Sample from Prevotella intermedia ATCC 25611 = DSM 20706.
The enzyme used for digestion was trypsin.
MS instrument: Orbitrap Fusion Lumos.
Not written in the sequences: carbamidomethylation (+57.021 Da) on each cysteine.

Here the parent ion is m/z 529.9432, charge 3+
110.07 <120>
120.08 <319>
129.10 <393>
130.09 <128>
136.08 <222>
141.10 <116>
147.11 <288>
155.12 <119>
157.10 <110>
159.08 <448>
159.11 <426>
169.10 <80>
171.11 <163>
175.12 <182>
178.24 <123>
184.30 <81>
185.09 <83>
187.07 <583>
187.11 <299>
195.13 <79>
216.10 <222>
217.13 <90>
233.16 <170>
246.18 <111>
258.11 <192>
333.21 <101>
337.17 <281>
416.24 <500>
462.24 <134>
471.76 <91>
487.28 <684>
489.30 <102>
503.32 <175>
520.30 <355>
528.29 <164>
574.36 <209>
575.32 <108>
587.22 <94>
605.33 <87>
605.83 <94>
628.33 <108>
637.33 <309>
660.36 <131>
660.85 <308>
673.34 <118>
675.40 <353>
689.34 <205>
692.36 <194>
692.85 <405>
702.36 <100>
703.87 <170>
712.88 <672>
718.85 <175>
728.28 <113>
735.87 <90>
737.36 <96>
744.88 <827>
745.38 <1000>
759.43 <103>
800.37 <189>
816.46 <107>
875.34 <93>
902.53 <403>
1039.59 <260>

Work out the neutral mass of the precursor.
Multiplying (m/z − 1.00728) by 3 gives a neutral mass of 1586.808 Da.

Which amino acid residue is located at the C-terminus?
Lysine [K].

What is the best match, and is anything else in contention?
VSQSM[+15.9949]HGGITAGLSVK (0.99)

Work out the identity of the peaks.
- y15^2+i, 745.38
- y15^2, 744.88
- y15-CH4SO^2, 712.88
- a2, 159.11
- y14-NH3^2, 692.85
- y10, 902.53
- y1-H2O, 129.10
- y11^2, 520.30
- y7, 675.40
- y13^2, 637.33
- b2, 187.11
- y1, 147.11
- y11, 1039.59
- y6, 574.36
- y14-H2O^2, 692.36
- y5, 503.32
- y1-NH3, 130.09
- immonium H, 110.07
- y2, 246.18
- y13-H2O^2, 628.33
- y3, 333.21
- y15-H2O^2, 735.87
- b2-H2O, 169.10

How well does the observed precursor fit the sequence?
The error is -0.5 ppm relative to the theoretical m/z of 529.9435.

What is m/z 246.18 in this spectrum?
Peak m/z 246.18 -> y2: the last 2 residues (VK), charge 1+.

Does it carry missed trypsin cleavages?
None.